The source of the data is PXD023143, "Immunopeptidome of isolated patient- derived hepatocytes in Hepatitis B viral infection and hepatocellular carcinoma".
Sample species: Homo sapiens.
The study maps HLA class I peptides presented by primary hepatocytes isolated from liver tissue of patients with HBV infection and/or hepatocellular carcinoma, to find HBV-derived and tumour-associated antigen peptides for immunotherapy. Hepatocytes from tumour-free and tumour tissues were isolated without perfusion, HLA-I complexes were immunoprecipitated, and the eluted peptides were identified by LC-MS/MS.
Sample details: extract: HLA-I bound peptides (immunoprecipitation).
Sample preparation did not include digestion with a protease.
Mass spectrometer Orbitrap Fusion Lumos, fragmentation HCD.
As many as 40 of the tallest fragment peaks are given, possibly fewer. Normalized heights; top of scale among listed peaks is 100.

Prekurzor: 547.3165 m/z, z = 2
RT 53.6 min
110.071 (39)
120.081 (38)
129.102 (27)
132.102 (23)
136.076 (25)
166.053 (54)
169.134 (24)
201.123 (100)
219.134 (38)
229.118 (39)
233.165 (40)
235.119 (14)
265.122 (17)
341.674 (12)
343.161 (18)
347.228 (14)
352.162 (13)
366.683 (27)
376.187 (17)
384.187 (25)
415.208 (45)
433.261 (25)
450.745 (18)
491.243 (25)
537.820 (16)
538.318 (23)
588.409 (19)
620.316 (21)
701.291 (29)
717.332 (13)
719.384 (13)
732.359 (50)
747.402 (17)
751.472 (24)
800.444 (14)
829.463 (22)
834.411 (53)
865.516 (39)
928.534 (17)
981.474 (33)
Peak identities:
  132.102 y1
  219.134 y2
  347.228 y3
  588.409 y5
  751.472 y6
  865.516 y7
  433.261 y7²⁺
  229.118 b2
  343.161 b3
  747.402 b6
  201.123 a2
  136.076 imm. Y
Peptide: DLNYKLKSL
Match confidence: secure
Chemical formula: C50H84N12O15 | Precursor error: +0.5 ppm | Matched intensity: 34% | Bond coverage: 6 of 8 | Source protein: Rho-associated protein kinase 1 (ROCK1, Q13464) | Protein positions: 672-680 | Taxon: Homo sapiens | Order taken from the database: D1-L2, K5-L6